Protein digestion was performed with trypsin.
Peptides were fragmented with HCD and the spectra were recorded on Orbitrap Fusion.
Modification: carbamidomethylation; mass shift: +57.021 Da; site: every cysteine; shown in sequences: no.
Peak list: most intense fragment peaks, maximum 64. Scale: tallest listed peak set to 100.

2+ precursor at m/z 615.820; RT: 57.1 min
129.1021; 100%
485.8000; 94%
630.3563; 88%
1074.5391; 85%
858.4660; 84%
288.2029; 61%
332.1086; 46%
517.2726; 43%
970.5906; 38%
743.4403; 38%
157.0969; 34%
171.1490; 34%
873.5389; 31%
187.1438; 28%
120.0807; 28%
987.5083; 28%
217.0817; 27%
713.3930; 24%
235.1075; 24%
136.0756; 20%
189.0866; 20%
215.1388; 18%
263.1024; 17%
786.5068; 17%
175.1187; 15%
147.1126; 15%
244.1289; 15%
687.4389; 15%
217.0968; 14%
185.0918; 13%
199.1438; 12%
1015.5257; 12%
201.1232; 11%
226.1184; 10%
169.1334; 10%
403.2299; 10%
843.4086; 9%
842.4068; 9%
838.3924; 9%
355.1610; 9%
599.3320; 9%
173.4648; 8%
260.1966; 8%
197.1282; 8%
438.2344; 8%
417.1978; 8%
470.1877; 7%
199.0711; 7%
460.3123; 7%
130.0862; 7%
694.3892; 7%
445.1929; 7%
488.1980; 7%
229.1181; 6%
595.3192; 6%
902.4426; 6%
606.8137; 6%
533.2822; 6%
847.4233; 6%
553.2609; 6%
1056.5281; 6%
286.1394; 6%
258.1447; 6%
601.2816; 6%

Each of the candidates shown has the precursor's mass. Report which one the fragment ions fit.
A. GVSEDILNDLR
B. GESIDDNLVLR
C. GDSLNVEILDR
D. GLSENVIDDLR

GVSEDILNDLR, labeled A.

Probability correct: 99%
Peak assignments: a2 (129.1021), b2 (157.0969), y1 (175.1187), internal SE-CO (189.0866), internal SE-H2O (199.0711), internal DI-CO (201.1232), internal SE (217.0817), b3-H2O (226.1184), internal DI (229.1181), b3 (244.1289), y2 (288.2029), internal SED (332.1086), b4-H2O (355.1610), y3 (403.2299), internal SEDI (445.1929), b5-H2O (470.1877), b5 (488.1980), y4 (517.2726), b6 (601.2816), precursor-H2O(2+) (606.8137), y5 (630.3563), y6 (743.4403), y7 (858.4660), y8 (987.5083), b10 (1056.5281), y9 (1074.5391)